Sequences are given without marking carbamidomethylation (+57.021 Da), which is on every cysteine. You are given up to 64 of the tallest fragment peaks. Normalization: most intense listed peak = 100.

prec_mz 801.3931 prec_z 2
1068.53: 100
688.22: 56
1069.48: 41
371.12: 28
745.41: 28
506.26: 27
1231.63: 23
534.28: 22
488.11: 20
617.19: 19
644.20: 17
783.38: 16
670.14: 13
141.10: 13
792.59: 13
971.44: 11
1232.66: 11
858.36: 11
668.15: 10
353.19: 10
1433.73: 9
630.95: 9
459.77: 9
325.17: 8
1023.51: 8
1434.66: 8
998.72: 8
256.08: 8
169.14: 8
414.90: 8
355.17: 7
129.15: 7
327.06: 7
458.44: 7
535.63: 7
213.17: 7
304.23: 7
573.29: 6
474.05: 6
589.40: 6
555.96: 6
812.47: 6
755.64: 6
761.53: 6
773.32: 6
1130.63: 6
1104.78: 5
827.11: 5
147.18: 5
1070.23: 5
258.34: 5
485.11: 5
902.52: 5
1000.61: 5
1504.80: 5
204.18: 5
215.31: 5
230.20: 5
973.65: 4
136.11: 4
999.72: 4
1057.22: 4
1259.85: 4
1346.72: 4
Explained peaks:
y2 +ER: 304.23
y5 +PNE: 644.20
y6 +T: 745.41
y7 +I: 858.36
y8 +L: 971.44
y9 +P: 1068.53
y10 +Y: 1231.63
y11 +D: 1346.72
y12 +S: 1433.73
y13 +A: 1504.80
b2 +PA: 169.14
b3 +S: 256.08
b4 +D: 371.12
b5 +Y: 534.28
b6 +P: 630.95
b4-H2O: 353.19
a2: 141.10
a5: 506.26
parent-H2O++: 792.59
immonium Y: 136.11
y9 isotope: 1069.48
y10 isotope: 1232.66
y12 isotope: 1434.66
Peptide: PASDYPLITPNEER (prob. 0.99)
Mods: none; Molecular formula: C70H108N18O25; Calculated monoisotopic mass: 1600.7733 Da; Share of listed intensity explained: 55%; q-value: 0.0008; Species: Danio rerio

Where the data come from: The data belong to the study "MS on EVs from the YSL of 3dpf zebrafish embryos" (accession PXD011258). Sample source (organism): Danio rerio. Conditions of this sample: material: extracellular vesicles. The proteins underwent trypsin digestion. The instrument in this experiment was LTQ Orbitrap; ions were fragmented by HCD. Low-resolution MS/MS; allow 0.5 m/z on fragment masses.